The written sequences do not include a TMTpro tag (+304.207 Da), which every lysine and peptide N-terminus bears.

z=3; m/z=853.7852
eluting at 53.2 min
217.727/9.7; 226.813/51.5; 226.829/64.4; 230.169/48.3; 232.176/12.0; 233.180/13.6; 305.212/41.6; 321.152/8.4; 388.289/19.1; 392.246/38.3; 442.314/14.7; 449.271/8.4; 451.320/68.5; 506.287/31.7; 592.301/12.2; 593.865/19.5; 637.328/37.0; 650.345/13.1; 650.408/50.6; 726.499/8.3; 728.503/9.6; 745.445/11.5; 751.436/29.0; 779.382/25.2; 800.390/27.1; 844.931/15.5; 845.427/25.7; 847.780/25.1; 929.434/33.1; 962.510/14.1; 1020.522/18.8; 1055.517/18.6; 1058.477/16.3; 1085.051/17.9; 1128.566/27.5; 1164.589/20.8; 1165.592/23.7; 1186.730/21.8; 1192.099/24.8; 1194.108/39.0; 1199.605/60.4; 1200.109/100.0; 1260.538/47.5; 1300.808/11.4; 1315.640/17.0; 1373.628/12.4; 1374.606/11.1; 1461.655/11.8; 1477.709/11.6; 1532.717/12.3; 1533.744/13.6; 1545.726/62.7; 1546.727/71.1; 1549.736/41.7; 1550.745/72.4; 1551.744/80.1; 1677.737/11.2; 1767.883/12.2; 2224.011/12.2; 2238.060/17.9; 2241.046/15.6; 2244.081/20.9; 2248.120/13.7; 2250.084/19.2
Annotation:
whole tag 305.212
b1 392.246
y2++ 442.314
y1 451.320
b2 506.287
y5++ 593.865
b3 637.328
y6++ 650.408
y8++ 751.436
b4 800.390
parent-H2O+++ 847.780
b5 929.434
b6 1058.477
y5 1186.730
b8 1260.538
b9 1373.628
Candidate sequences: {"SNMYEESDLSSEKK": 0.99}
Formula: C91[13C]21H182N20[15N]6O38S
Error: -0.7 ppm
Backbone bonds with an ion: 10 of 13
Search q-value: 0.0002
Organism: Bdellovibrio bacteriovorus
Observed mass: 2558.334 Da
Residues whose order the peaks leave open: S7-D8, S10-E12

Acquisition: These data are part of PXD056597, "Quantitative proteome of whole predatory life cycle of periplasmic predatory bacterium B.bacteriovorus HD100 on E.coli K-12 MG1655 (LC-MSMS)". This sample is of Bdellovibrio bacteriovorus HD100 origin. Conditions of this sample: strain: HD100 and K-12 MG1655; material: cell pellet; genotype: wild type; medium: Ca/HEPES buffer. Proteins were proteolysed with trypsin. Mass spectrometer: Orbitrap Fusion Lumos.